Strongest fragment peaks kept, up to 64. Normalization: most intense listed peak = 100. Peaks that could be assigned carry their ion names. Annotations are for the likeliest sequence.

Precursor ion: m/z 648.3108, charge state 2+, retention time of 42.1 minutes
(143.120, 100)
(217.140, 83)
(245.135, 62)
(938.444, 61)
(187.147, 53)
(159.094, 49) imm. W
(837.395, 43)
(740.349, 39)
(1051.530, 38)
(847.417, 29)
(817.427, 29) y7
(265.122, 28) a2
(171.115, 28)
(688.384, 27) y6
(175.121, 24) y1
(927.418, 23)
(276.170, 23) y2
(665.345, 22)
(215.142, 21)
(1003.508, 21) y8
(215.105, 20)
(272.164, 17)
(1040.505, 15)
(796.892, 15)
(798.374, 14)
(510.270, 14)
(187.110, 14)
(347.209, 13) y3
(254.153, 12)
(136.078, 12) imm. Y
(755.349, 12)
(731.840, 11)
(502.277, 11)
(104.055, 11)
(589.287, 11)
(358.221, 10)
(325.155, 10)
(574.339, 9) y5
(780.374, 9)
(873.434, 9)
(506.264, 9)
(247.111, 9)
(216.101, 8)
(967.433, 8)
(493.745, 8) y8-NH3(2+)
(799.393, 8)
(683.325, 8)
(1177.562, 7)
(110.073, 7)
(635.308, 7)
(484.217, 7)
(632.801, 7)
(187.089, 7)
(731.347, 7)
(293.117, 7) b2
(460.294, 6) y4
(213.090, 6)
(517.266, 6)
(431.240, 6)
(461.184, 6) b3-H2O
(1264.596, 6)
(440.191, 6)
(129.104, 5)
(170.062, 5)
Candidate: EYWENNLATR, 99%
Calculated monoisotopic mass: 1294.5942 Da
Precursor mass error: +9.9 ppm
Backbone bonds with an ion: 8 of 9
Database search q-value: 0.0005
Neutral mass: 1294.607 Da
Probably co-isolated: MLLTGDYAQQR [z=2] - 245.14 is b2 | 358.22 is b3 | 431.24 is y3 | 502.28 is y4 | 665.35 is y5 | 780.37 is y6 | 837.40 is y7 | 938.44 is y8 | 1051.53 is y9

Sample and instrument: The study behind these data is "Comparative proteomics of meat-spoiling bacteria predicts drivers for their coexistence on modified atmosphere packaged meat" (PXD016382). Sample conditions: material: bacterial cells; medium: meat simulation medium; time: exponential growth phase. Enzymatic digestion was performed using trypsin. Acquired on Q Exactive HF-X with HCD.